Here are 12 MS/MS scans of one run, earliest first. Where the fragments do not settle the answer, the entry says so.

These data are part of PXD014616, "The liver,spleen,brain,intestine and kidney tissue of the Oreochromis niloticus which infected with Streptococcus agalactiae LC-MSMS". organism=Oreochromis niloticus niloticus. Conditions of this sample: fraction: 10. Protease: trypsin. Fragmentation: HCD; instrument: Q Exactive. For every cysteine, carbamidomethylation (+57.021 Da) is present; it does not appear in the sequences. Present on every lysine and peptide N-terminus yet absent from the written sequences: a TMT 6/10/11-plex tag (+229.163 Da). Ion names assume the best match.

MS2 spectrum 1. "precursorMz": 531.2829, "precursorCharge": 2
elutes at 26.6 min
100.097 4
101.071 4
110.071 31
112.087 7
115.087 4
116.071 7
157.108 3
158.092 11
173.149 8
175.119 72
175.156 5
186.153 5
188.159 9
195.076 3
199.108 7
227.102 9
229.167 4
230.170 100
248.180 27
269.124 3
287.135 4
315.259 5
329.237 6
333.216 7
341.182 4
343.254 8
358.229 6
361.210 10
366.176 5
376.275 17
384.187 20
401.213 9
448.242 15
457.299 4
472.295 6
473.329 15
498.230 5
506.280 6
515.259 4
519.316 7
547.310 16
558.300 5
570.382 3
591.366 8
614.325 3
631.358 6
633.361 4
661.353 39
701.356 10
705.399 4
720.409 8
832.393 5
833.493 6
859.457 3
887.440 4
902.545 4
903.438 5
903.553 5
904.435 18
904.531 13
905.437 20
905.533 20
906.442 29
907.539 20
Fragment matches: {"y1": 175.119, "y3": 401.213, "y4": 515.259, "y5": 614.325, "y6": 701.356, "b1": 361.210, "b2": 448.242, "b3": 547.310, "b4": 661.353, "b6": 887.440, "y1-H2O": 157.108, "y1-NH3": 158.092, "y2-NH3": 287.135, "y3-NH3": 384.187, "y4-NH3": 498.230, "a1": 333.216, "a3": 519.316, "a4": 633.361, "a6": 859.457, "imm. R-NH3": 112.087, "tag ion": 230.170}
Matches: {"MSVNPER": "99%"}

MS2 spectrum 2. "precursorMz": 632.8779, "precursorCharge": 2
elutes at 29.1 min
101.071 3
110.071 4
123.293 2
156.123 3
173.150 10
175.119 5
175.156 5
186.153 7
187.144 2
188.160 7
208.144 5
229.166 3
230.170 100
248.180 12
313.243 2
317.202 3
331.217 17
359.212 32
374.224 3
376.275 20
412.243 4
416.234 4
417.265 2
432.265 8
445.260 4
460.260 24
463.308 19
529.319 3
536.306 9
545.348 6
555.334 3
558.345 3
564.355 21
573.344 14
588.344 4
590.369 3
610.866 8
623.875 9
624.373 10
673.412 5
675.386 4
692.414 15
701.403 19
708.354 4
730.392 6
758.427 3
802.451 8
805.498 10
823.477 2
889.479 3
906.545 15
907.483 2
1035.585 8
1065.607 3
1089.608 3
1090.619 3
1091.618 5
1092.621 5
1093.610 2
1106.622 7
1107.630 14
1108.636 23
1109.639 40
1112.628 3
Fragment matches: {"y1": 376.275, "y2": 463.308, "y3": 564.355, "y4": 692.414, "y5": 805.498, "y6": 906.545, "b1": 359.212, "b2": 460.260, "b3": 573.344, "b4": 701.403, "b5": 802.451, "b6": 889.479, "y4-NH3": 675.386, "y6-NH3++": 445.260, "b3-H2O": 555.334, "a1": 331.217, "a2": 432.265, "a3": 545.348, "a4": 673.412, "parent-H2O++": 623.875, "imm. Q": 101.071, "tag ion": 230.170, "parent-H2O++ iso1": 624.373}
Matches: {"ETLQTSK": "50%", "ETIQTSK": "50%"}
The I/L forms fit the peaks equally well.

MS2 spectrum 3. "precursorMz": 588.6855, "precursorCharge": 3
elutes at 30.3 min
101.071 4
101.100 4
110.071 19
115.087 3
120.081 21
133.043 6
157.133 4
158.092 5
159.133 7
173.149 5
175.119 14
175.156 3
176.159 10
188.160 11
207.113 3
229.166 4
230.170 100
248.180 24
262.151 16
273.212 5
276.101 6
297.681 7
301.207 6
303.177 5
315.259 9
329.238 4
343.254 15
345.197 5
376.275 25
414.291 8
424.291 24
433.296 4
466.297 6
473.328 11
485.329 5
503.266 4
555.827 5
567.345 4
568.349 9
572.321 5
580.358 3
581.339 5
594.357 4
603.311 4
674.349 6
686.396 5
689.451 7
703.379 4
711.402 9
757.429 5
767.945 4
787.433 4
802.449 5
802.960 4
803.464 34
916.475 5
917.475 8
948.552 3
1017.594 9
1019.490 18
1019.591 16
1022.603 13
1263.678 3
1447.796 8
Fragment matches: {"y1": 376.275, "y4++": 424.291, "y10++": 711.402, "b1": 343.254, "b2": 414.291, "b3": 485.329, "b6": 802.449, "b7": 917.475, "a1": 315.259, "tag ion": 230.170}
Matches: {"LAATSEDGGKK": "98%"}

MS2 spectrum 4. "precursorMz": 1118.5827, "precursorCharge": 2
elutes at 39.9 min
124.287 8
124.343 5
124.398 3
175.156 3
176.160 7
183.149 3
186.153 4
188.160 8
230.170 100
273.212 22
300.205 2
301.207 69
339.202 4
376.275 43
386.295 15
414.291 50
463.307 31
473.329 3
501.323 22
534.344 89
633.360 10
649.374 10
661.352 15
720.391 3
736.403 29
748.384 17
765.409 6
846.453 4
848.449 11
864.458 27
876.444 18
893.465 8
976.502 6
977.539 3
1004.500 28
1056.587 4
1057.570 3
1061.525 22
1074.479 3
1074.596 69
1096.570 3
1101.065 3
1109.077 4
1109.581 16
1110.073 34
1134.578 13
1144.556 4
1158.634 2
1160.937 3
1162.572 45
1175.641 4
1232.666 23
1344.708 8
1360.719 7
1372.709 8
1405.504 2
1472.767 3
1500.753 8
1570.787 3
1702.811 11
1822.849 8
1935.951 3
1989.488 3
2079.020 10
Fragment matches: {"y1": 376.275, "y2": 463.307, "y3": 534.344, "y4": 649.374, "y5": 736.403, "y6": 864.458, "y7": 977.539, "y8": 1074.596, "y9": 1175.641, "y10": 1232.666, "y11": 1360.719, "y16": 1935.951, "b1": 301.207, "b2": 414.291, "b3": 501.323, "b4": 661.352, "b5": 748.384, "b6": 876.444, "b7": 1004.500, "b8": 1061.525, "b9": 1162.572, "b11": 1372.709, "b12": 1500.753, "b14": 1702.811, "y6-H2O": 846.453, "y8-H2O": 1056.587, "y8-NH3": 1057.570, "b9-H2O": 1144.556, "b13-NH3": 1570.787, "a1": 273.212, "a2": 386.295, "a3": 473.329, "a4": 633.360, "a5": 720.391, "a6": 848.449, "a7": 976.502, "a9": 1134.578, "a11": 1344.708, "a12": 1472.767, "parent-H2O++": 1109.581, "parent-NH3++": 1110.073, "int(PIQ)": 339.202, "tag ion": 230.170}
Matches: {"AISCSQQGTPIQSDASK": "99%"}

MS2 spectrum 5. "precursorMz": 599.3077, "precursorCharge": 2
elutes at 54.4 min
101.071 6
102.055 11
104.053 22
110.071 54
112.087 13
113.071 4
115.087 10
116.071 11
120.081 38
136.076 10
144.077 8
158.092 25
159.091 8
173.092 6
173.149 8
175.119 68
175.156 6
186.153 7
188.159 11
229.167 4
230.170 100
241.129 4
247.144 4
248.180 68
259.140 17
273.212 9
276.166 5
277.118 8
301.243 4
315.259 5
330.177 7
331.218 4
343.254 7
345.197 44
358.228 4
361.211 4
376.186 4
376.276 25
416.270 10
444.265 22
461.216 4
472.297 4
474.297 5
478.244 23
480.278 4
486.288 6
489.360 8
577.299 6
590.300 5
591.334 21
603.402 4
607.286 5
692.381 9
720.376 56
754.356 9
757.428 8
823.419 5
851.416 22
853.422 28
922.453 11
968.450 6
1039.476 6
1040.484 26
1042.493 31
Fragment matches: {"y1": 175.119, "y2": 276.166, "y4": 478.244, "y5": 607.286, "y6": 754.356, "y7": 853.422, "b1": 345.197, "b2": 444.265, "b3": 591.334, "b4": 720.376, "b5": 851.416, "b6": 922.453, "y1-NH3": 158.092, "y2-NH3": 259.140, "y3-NH3": 330.177, "y4-NH3": 461.216, "a2": 416.270, "a4": 692.381, "a5": 823.419, "parent-H2O++": 590.300, "int(AT)": 173.092, "int(VF)": 247.144, "int(FE)": 277.118, "int(VFE)": 376.186, "imm. E": 102.055, "imm. M": 104.053, "imm. R-NH3": 112.087, "imm. F": 120.081, "tag ion": 230.170}
Matches: {"DVFEMATR": "99%"}

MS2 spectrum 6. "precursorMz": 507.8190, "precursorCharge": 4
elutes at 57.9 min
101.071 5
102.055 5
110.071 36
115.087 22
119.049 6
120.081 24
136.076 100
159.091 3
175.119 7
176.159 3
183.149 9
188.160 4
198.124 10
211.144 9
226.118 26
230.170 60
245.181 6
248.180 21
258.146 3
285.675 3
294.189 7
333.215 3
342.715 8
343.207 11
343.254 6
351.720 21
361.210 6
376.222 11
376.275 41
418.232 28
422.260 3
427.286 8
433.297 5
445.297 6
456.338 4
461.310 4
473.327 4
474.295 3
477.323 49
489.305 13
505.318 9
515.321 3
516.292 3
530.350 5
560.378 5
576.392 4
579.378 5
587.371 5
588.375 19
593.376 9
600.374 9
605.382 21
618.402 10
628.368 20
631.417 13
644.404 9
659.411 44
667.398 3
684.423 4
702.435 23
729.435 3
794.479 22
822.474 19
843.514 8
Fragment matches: {"y1": 376.275, "y2": 505.318, "y3": 618.402, "y5": 843.514, "y5++": 422.260, "y7++": 644.404, "b1": 361.210, "b2": 418.232, "b4": 628.368, "b7++": 593.376, "y4-NH3": 729.435, "a1": 333.215, "a4": 600.374, "imm. Q": 101.071, "imm. E": 102.055, "tag ion": 230.170}
Matches: {"MGPLISKPQLEK": "99%"}

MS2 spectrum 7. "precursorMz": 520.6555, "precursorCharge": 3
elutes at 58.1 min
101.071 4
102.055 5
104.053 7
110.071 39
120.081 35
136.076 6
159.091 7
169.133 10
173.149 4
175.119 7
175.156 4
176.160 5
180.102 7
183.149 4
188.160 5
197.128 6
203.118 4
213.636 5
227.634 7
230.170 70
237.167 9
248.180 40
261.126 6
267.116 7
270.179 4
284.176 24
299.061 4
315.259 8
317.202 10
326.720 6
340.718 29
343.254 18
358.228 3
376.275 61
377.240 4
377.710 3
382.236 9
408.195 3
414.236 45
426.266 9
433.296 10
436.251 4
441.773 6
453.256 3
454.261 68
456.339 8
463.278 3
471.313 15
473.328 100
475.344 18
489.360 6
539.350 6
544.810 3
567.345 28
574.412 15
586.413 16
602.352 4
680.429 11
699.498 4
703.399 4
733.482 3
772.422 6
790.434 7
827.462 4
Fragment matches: {"y1": 376.275, "y2": 473.328, "y2++": 237.167, "y3": 586.413, "y4": 733.482, "b1": 317.202, "b2": 454.261, "b2++": 227.634, "b3": 567.345, "b3++": 284.176, "b4": 680.429, "b4++": 340.718, "b5": 827.462, "b5++": 414.236, "b2-H2O": 436.251, "a2": 426.266, "a3": 539.350, "int(LM(+15.99))": 261.126, "int(LM(+15.99)F)": 408.195, "imm. M": 104.053, "imm. H": 110.071, "imm. F": 120.081, "tag ion": 230.170}
Matches: {"SHILM(+15.99)FLPK": "90%"}

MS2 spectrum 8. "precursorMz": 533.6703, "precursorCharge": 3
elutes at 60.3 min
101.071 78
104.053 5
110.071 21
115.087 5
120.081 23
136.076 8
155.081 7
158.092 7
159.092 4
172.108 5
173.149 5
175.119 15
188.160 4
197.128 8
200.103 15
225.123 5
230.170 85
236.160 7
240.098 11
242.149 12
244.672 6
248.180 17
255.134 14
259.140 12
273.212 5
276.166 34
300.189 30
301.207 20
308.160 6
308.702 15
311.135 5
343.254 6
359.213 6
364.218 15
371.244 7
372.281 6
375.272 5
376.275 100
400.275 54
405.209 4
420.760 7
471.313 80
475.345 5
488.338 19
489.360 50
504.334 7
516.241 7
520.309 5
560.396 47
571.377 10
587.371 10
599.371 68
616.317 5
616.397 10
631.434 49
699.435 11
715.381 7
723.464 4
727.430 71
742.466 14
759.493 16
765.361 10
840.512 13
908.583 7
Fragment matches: {"y1": 376.275, "y2": 489.360, "y3": 560.396, "y4": 631.434, "y5": 759.493, "b1": 301.207, "b2": 400.275, "b3": 471.313, "b4": 599.371, "b5": 727.430, "b6": 840.512, "y5-NH3": 742.466, "a1": 273.212, "a2": 372.281, "a4": 571.377, "a5": 699.435, "int(AQ-CO)": 172.108, "int(AQ)": 200.103, "int(QL)": 242.149, "imm. Q": 101.071, "tag ion": 230.170}
Matches: {"AVAQQLQAALK": "99%"}

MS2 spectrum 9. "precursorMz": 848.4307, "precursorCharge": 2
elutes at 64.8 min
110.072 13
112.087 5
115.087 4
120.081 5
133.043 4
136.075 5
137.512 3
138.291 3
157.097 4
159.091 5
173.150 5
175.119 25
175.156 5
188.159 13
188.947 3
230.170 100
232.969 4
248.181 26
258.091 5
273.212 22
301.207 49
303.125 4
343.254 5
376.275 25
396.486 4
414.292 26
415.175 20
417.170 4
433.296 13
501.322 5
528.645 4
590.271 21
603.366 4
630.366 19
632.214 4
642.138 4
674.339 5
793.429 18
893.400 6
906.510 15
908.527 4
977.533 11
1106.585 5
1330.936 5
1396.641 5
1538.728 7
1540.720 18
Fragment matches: {"y1": 175.119, "y5": 590.271, "b1": 301.207, "b2": 414.292, "b3": 501.322, "b4": 630.366, "b5": 793.429, "b6": 906.510, "b8": 1106.585, "y3-NH3": 415.175, "a1": 273.212, "int(PC)": 258.091, "imm. R-NH3": 112.087, "imm. C(cam)": 133.043, "imm. Y": 136.075, "tag ion": 230.170}
Matches: {"ALSEYLAEASPCR": "99%"}

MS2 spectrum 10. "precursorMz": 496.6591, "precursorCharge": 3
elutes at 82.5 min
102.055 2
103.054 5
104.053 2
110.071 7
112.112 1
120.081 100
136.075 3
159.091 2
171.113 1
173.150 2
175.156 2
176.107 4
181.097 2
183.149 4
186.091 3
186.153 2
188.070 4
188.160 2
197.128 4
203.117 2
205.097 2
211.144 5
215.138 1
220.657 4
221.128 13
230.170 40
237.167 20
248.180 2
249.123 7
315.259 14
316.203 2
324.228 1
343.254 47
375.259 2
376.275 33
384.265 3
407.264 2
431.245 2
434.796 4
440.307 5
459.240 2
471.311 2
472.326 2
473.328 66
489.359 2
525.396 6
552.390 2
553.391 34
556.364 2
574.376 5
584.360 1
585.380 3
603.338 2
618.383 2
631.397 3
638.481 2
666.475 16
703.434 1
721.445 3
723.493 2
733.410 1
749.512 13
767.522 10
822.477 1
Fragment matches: {"y1": 376.275, "y2": 473.328, "y2++": 237.167, "y3": 574.376, "y4": 721.445, "b1": 343.254, "b2": 440.307, "b3": 553.391, "b4": 666.475, "b5": 767.522, "y3-H2O": 556.364, "y4-H2O": 703.434, "b5-H2O": 749.512, "a1": 315.259, "a3": 525.396, "a4": 638.481, "int(PL-CO)": 183.149, "int(LT-H2O)": 197.128, "int(PL)": 211.144, "int(LT)": 215.138, "int(TF-CO)": 221.128, "int(TF)": 249.123, "int(PLL)": 324.228, "imm. F": 120.081, "tag ion": 230.170}
Matches: {"IPLLTFTPK": "99%"}

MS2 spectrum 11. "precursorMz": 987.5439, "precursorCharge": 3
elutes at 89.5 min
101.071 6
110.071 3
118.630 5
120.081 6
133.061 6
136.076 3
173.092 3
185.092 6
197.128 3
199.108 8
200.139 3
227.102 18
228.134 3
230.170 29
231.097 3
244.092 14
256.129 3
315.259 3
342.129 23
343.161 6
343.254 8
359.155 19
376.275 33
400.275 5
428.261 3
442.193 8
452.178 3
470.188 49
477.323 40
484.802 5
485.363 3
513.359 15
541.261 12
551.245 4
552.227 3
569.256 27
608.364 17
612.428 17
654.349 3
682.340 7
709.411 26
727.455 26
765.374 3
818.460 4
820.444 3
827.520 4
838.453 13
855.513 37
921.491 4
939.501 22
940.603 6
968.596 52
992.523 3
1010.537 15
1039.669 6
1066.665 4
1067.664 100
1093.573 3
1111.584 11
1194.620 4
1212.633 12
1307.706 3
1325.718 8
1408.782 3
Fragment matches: {"y1": 376.275, "y2": 477.323, "y3": 608.364, "y4": 709.411, "y5": 838.453, "y6": 939.501, "y7": 1010.537, "y8": 1111.584, "y9": 1212.633, "y10": 1325.718, "b1": 343.254, "b2": 400.275, "b3": 513.359, "b4": 612.428, "b5": 727.455, "b6": 855.513, "b7": 968.596, "b8": 1067.664, "b11": 1408.782, "y5-H2O": 820.444, "y6-H2O": 921.491, "y7-H2O": 992.523, "y8-H2O": 1093.573, "y9-H2O": 1194.620, "y10-H2O": 1307.706, "a1": 315.259, "a3": 485.363, "a6": 827.520, "a7": 940.603, "a8": 1039.669, "int(TA)": 173.092, "int(VP)": 197.128, "int(PE-CO)": 199.108, "int(QV-CO)": 200.139, "int(PE)": 227.102, "int(QV)": 228.134, "int(TE)": 231.097, "int(DQ)": 244.092, "int(PED)": 342.129, "int(VDQ)": 343.161, "int(PEDQ)": 470.188, "int(PEDQV)": 569.256, "int(PEDQVL)": 682.340, "imm. Q": 101.071, "tag ion": 230.170}
Matches: {"IGLVDQLVPEDQVLTTATETMTK": "99%"}

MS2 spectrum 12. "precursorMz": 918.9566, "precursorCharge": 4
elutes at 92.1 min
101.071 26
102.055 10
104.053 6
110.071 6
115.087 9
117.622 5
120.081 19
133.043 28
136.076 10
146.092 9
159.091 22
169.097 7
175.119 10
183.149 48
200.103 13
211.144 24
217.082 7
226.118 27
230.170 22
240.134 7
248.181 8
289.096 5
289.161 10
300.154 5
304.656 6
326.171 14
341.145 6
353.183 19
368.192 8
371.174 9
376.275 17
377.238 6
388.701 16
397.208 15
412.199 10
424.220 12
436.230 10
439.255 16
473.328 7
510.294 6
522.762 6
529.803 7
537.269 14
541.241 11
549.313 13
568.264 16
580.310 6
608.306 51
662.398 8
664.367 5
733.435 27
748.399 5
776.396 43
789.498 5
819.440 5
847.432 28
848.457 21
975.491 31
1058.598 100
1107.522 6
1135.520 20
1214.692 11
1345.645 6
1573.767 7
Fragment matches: {"y1": 175.119, "y3": 289.161, "y4": 436.230, "y5": 549.313, "y6": 662.398, "y7": 733.435, "y8": 848.457, "y10": 1058.598, "y10++": 529.803, "y12": 1214.692, "b1": 377.238, "b2": 537.269, "b3": 608.306, "b5": 776.396, "b6": 847.432, "b7": 975.491, "b8": 1135.520, "b12": 1573.767, "a3": 580.310, "a5": 748.399, "a6": 819.440, "a8": 1107.522, "int(AP)": 169.097, "int(PI-CO)": 183.149, "int(AQ)": 200.103, "int(PI)": 211.144, "int(ES)": 217.082, "int(PQ)": 226.118, "int(APA)": 240.134, "int(QC)": 289.096, "int(IDA)": 300.154, "int(IDP)": 326.171, "int(DPQ)": 341.145, "int(PAAQ)": 368.192, "int(CPI)": 371.174, "int(PIDA)": 397.208, "int(PQW)": 412.199, "int(PIID)": 439.255, "int(PIDAI)": 510.294, "int(PQWE)": 541.241, "int(PIIDPQ)": 664.367, "imm. Q": 101.071, "imm. E": 102.055, "imm. F": 120.081, "imm. C(cam)": 133.043, "imm. W": 159.091, "tag ion": 230.170}
Matches: {"FCAPAAQCPIIDPQWESEEGVPIDAIIFGGR": "99%"}